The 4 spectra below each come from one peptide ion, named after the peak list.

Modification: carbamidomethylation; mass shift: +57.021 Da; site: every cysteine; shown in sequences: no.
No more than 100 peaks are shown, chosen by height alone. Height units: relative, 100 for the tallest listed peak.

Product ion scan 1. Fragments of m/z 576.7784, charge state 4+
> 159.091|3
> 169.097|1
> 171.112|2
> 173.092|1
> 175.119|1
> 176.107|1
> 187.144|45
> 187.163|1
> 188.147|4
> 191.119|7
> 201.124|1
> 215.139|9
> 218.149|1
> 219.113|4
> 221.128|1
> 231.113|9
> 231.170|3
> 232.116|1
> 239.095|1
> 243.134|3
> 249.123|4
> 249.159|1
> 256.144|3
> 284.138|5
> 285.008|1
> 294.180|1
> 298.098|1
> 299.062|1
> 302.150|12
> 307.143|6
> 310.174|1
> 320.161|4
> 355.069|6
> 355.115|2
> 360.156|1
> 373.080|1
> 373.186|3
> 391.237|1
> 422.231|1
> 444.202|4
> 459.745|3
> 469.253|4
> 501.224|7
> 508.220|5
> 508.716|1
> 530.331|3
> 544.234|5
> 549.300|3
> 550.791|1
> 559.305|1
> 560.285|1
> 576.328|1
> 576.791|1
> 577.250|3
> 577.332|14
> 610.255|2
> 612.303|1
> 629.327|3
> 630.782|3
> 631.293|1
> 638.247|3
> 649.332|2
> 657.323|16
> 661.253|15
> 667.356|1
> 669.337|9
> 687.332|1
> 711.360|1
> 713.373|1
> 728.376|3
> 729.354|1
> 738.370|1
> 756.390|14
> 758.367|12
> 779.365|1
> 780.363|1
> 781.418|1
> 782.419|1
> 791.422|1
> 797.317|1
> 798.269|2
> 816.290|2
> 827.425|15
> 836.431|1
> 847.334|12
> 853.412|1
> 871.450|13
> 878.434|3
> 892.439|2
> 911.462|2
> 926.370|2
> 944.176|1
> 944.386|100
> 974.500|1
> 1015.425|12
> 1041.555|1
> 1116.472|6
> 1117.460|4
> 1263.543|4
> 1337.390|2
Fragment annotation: y2 +CK at 307.143; y4 +GH at 501.224; y5 +C at 661.253; y6 +W at 847.334; y7 +P at 944.386; y8 +A at 1015.425; y8++ at 508.220; y9 +T at 1116.472; y10 +F at 1263.543; b2 +TI at 215.139; b7 at 687.332; b8 +A at 758.367; b9 +L at 871.450; b11 +VA at 1041.555; a2 at 187.144; internal AP at 169.097; internal IG at 171.112; internal TA at 173.092; internal AF-CO at 191.119; internal AF at 219.113; internal FT-CO at 221.128; internal FT-H2O at 231.113; internal FT at 249.123; internal PW-CO at 256.144; internal PW at 284.138; internal HC at 298.098; internal AFT-H2O at 302.150; internal AFT at 320.161; internal PWCGH at 638.247; Imm-W at 159.091; a2 isotope at 188.147; internal FT-H2O isotope at 232.116
Candidate peptides:
1. TIGGDKDALVAFTAPWCGHCK, almost certain
Explained intensity: 63%; Bond coverage: 12 of 20

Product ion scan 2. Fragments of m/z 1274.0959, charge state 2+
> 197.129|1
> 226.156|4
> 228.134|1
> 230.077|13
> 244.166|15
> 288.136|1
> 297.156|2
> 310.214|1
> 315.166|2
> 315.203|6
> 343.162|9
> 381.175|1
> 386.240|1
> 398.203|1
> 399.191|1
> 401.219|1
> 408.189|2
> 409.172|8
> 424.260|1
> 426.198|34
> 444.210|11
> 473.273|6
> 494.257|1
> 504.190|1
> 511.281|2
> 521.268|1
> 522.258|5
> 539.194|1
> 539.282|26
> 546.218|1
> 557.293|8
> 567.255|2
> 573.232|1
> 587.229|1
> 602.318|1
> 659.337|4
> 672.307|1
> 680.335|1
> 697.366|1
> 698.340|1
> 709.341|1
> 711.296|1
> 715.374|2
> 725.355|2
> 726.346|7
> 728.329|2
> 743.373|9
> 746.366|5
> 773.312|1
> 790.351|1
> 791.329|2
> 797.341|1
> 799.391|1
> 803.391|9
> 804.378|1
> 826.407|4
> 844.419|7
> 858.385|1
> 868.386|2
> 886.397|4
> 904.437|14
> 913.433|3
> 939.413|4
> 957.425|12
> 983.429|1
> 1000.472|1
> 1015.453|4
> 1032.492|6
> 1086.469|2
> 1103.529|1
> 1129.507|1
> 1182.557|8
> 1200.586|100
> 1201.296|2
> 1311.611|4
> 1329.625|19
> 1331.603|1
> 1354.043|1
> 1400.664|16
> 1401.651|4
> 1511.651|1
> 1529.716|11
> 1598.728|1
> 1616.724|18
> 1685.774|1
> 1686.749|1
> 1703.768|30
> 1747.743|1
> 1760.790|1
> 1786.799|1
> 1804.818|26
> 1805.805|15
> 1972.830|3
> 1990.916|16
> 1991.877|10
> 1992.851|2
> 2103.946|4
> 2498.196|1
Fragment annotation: y2 +PK at 244.166; y3 +A at 315.203; y4 +A at 386.240; y5 +S at 473.273; y6 +E at 602.318; y7 +G at 659.337; y8 +S at 746.366; y9 +G at 803.391; y10 +T at 904.437; y11 +Q at 1032.492; y12 +A at 1103.529; y13 +P at 1200.586; y14 +E at 1329.625; y15 +A at 1400.664; y16 +E at 1529.716; y18 +SS at 1703.768; y19 +T at 1804.818; y20 +W at 1990.916; b2 +DN at 230.077; b3 +L at 343.162; b4 +T at 444.210; b5 +L at 557.293; b6 +W at 743.373; b7 +T at 844.419; y2-H2O at 226.156; y14-H2O at 1311.611; y17-H2O at 1598.728; y18-H2O at 1685.774; y18-NH3 at 1686.749; y19-H2O at 1786.799; b4-H2O at 426.198; b5-H2O at 539.282; b6-H2O at 725.355; b6-NH3 at 726.346; b7-H2O at 826.407; b8-H2O at 913.433; b9-H2O at 1000.472; b10-H2O at 1129.507; a3 at 315.166; a6 at 715.374; internal NL at 228.134; internal WT at 288.136; internal PAQ at 297.156; internal PAQT at 398.203; internal TLW at 401.219
Candidate peptides:
1. DNLTLWTSSEAEPAQTGSGESAAPK, almost certain
Explained intensity: 75%; Bond coverage: 21 of 24; Organism: Verticillium dahliae

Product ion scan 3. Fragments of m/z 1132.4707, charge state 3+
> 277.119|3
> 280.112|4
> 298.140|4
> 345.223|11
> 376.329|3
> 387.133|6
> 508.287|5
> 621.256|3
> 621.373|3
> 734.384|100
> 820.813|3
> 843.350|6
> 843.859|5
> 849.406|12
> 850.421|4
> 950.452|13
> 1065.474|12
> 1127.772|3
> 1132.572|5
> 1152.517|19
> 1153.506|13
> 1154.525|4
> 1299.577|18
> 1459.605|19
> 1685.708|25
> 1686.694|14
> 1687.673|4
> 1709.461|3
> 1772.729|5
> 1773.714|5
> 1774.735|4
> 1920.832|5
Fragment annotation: y3 +AVR at 345.223; y4 +Y at 508.287; y6 +PE at 734.384; y7 +D at 849.406; y8 +T at 950.452; y9 +D at 1065.474; y10 +S at 1152.517; y11 +F at 1299.577; y12 +C at 1459.605; y14 +PE at 1685.708; y14++ at 843.350; y15 +S at 1772.729; internal FE at 277.119; internal PEA at 298.140; internal PEC at 387.133; y14++ isotope at 843.859
Candidate peptides:
1. DNPEASGTNWQFEFSPECFSDTDPEYAVR, highly likely
Explained intensity: 77%; Bond coverage: 11 of 28

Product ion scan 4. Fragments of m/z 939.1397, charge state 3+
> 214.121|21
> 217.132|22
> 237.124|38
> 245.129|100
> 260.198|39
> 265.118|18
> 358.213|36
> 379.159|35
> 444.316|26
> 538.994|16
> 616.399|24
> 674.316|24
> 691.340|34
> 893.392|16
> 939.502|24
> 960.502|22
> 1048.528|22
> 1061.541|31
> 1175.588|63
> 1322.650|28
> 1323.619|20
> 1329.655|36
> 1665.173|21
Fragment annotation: y2 +IK at 260.198; y4 +AI at 444.316; y6 +TA at 616.399; y9 +NDD at 960.502; y10 +T at 1061.541; y11 +N at 1175.588; y12 +F at 1322.650; b2 +TY at 265.118; b3 +N at 379.159; b6 +VNV at 691.340; b9 +PFI at 1048.528; b6-NH3 at 674.316; a2 at 237.124; internal PF-CO at 217.132; internal PF at 245.129; internal PFI at 358.213
Candidate peptides:
1. TYNVNVPFILMNSFNTNDDTAAIIK, highly likely
Explained intensity: 78%; Bond coverage: 11 of 24

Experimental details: The origin of the sample is Verticillium dahliae JR2. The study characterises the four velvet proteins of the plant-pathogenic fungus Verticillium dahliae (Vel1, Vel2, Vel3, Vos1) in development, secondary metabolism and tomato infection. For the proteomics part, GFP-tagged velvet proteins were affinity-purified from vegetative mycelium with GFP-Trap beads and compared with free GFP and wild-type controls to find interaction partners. Digest: trypsin. Instrument | Q Exactive HF. Charge deconvolution was applied to those fragments whose charge was readable.